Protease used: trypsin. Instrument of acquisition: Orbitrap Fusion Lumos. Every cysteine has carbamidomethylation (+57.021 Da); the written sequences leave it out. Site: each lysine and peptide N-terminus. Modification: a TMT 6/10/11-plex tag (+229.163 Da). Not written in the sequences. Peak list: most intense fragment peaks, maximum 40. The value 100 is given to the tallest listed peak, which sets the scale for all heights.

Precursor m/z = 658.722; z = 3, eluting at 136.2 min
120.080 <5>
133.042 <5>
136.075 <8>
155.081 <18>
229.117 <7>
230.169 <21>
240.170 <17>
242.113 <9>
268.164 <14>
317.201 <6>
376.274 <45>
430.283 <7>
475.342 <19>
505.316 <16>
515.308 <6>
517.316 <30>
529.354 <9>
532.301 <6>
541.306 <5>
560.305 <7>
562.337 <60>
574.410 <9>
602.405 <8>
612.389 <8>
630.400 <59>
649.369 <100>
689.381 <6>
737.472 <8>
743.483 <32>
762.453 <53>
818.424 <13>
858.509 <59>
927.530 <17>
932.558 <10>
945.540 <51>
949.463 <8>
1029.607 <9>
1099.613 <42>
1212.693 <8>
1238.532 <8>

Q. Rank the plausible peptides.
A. SISIIDSPGILSGEK
Confidence: firm, 99%

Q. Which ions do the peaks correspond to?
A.
376.274  y1
505.316  y2
562.337  y3
649.369  y4
762.453  y5
932.558  y7
1029.607  y8
515.308  y8²⁺
317.201  b1
430.283  b2
517.316  b3
630.400  b4
743.483  b5
858.509  b6
945.540  b7
1099.613  b9
1212.693  b10
612.389  b4-H2O
927.530  b7-H2O
602.405  a4
155.081  int PG
229.117  int ID
242.113  int SPG
268.164  int PGI
230.169  tag ion

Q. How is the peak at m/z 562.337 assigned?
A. m/z 562.337 is y3: the last 3 residues (GEK), charge 1+.

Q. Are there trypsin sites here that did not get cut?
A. Missed cleavages: none.

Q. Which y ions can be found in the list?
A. y1, y2, y3, y4, y5, y7 and y8.